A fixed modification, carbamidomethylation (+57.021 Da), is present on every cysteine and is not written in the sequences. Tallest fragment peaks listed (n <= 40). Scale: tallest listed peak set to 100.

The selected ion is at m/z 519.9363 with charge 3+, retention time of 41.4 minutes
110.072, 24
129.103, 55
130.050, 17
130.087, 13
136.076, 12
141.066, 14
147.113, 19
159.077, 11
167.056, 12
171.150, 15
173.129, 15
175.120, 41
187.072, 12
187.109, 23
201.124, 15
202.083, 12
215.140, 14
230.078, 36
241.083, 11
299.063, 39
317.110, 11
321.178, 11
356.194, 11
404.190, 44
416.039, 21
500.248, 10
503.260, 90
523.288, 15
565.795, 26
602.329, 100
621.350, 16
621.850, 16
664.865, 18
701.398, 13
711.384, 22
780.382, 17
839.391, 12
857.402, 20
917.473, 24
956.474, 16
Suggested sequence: NDSPVKDTVVVNDR, probability 0.99
Modifications: none
Formula: C64H108N20O25
Mass error: +4.9 ppm
Bonds covered: 9 of 13
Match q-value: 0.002
Precursor neutral mass: 1556.787 Da
Specificity: one end was not made by the enzyme
Residues whose order the peaks leave open: N1-D2, P4-V5, D7-T8, N12-D13
Marked peaks:
110.072, 24 [?]
129.103, 55 [?]
130.050, 17 [?]
130.087, 13 [?]
136.076, 12 [?]
141.066, 14 [?]
147.113, 19 [?]
159.077, 11 [?]
167.056, 12 [?]
171.150, 15 [?]
173.129, 15 [int. TV-28]
175.120, 41 [y(1)]
187.072, 12 [?]
187.109, 23 [?]
201.124, 15 [int. TV]
202.083, 12 [a(2)]
215.140, 14 [?]
230.078, 36 [b(2)]
241.083, 11 [?]
299.063, 39 [?]
317.110, 11 [b(3)]
321.178, 11 [?]
356.194, 11 [?]
404.190, 44 [y(3)]
416.039, 21 [?]
500.248, 10 [?]
503.260, 90 [y(4)]
523.288, 15 [y(9)^2+]
565.795, 26 [?]
602.329, 100 [y(5)]
621.350, 16 [y(11)^2+]
621.850, 16 [y(11)^2+ 13C]
664.865, 18 [y(12)^2+]
701.398, 13 [y(6)]
711.384, 22 [?]
780.382, 17 [?]
839.391, 12 [b(8)-18]
857.402, 20 [b(8)]
917.473, 24 [y(8)]
956.474, 16 [b(9)]

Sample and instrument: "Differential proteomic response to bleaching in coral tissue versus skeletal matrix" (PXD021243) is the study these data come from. The study compares how the proteome of coral tissue and skeletal matrix of Montipora capitata responds to thermal bleaching. Colonies were split into clonal halves kept at ambient (about 25 °C) or raised (about 30 °C) temperature. The runs deposited here are skeletal matrix samples from non-bleached corals. Conditions of this sample: organism: Montipora capitata; material: skeletal matrix; treatment: non-bleached. Digested with trypsin. Fragment spectra were generated by HCD and measured on Q Exactive.